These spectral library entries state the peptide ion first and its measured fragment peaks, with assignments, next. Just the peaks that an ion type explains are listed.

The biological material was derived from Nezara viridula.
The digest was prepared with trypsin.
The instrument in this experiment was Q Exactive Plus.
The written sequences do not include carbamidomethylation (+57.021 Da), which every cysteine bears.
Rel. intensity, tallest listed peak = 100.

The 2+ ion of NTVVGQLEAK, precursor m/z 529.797
74.061	8	T immonium
84.045	3	E-H2O immonium
84.082	1	K-NH3 immonium
86.097	2	L/I immonium
87.056	10	a1
101.071	3	Q immonium
129.102	6	y1-H2O
130.087	2	y1-NH3
147.113	5	y1
171.149	6	internal VV-CO
186.088	5	internal GQ
188.103	43	a2
198.088	27	b2-H2O
199.072	3	b2-NH3
199.144	5	internal VV
200.140	1	y2-H2O
201.124	6	y2-NH3
216.098	58	b2
218.150	16	y2
243.134	3	internal LE
285.156	10	internal VGQ
287.170	5	a3
297.156	35	b3-H2O
298.140	5	b3-NH3
299.171	4	internal GQL
314.172	1	internal LEA
315.167	22	b3
329.182	7	y3-H2O
347.194	10	y3
372.716	1	y7++
384.224	1	internal VVGQ
396.222	1	b4-H2O
398.240	3	internal VGQL
428.215	4	internal GQLE
460.278	12	y4
520.790	6	prec-H2O++
571.307	2	y5-NH3
588.333	3	y5
628.333	1	y6-NH3
645.357	68	y6
726.413	1	y7-H2O
744.425	100	y7
843.493	48	y8
944.536	1	y9
Certainty: very strong

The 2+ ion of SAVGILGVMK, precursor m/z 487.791
72.081	61	V immonium
84.081	6	K-NH3 immonium
86.097	100	L/I immonium
104.053	6	M immonium
129.102	10	y1-H2O
130.087	2	y1-NH3
131.081	32	a2
143.117	7	internal AV-CO
147.113	8	y1
157.097	2	internal VG
159.076	28	b2
171.112	14	internal AV
199.180	35	internal IL-CO
227.175	13	internal IL
258.144	5	b3
270.181	6	internal VGI
278.153	8	y2
284.196	1	internal GIL
315.166	3	b4
341.218	3	internal AVGI
377.221	3	y3
408.754	3	y8++
434.243	11	y4
547.326	13	y5
660.407	7	y6
700.399	12	y7-NH3
717.431	39	y7
816.498	14	y8
Certainty: strong

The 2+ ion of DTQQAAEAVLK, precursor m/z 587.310
84.045	26	E-H2O immonium
84.081	12	K-NH3 immonium
86.097	30	L/I immonium
88.040	11	a1
101.071	69	Q immonium
129.102	24	y1-H2O
130.086	13	y1-NH3
143.080	2	internal AA
147.113	36	y1
189.087	52	a2
199.071	46	b2-H2O
200.101	2	internal QA
212.102	11	internal TQ-H2O
217.082	34	b2
230.113	4	internal TQ
242.186	4	y2-H2O
257.124	17	internal QQ
260.196	36	y2
272.124	13	internal AAE
327.129	35	b3-H2O
343.160	12	internal AAEA
345.139	10	b3
359.266	15	y3
371.191	7	internal AEAV
406.236	4	y8-H2O++
430.301	32	y4
455.190	8	b4-H2O
470.266	52	y9-H2O++
473.196	10	b4
527.210	3	b5-NH3
544.235	10	b5
559.346	23	y5
578.302	9	prec-H2O++
630.381	64	y6
701.418	100	y7
811.457	3	y8-H2O
812.450	30	y8-NH3
829.479	60	y8
940.510	21	y9-NH3
957.533	15	y9
Certainty: very strong

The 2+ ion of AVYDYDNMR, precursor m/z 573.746
136.076	79	Y immonium
143.118	100	a2
171.113	37	b2
175.119	10	y1
251.103	15	internal YD-CO
279.097	11	internal YD
420.203	15	y3
535.225	13	y4
698.292	58	y5
813.319	45	y6
976.380	78	y7
Certainty: very strong

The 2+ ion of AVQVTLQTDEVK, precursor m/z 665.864
101.071	52	Q immonium
102.055	3	E immonium
129.102	9	y1-H2O
130.086	6	y1-NH3
143.118	61	a2
147.113	15	y1
171.112	44	b2
173.129	2	internal VT-CO
183.112	7	internal VT-H2O
187.144	2	internal TL-CO
200.139	19	internal VQ-CO
201.122	5	internal VT
215.139	4	internal TL
217.081	1	internal TD
228.134	21	internal VQ
246.181	8	y2
271.174	2	a3
299.171	86	b3
311.172	7	internal QVT-H2O
329.181	5	internal QVT
343.198	2	internal TLQ
357.214	2	y3-H2O
370.245	4	a4
375.222	6	y3
398.239	12	b4
442.263	2	internal QVTL
458.734	2	y8-NH3++
467.246	2	y8++
474.183	4	internal QTDE
481.277	5	b5-H2O
490.249	11	y4
499.286	6	b5
571.805	49	y10-H2O++
591.298	28	y5
594.359	4	b6-H2O
701.344	7	y6-H2O
702.329	9	y6-NH3
719.356	34	y6
832.438	38	y7
916.454	4	y8-NH3
933.486	100	y8
1014.541	2	y9-H2O
1032.553	64	y9
1143.594	15	y10-NH3
1160.615	16	y10
Certainty: very strong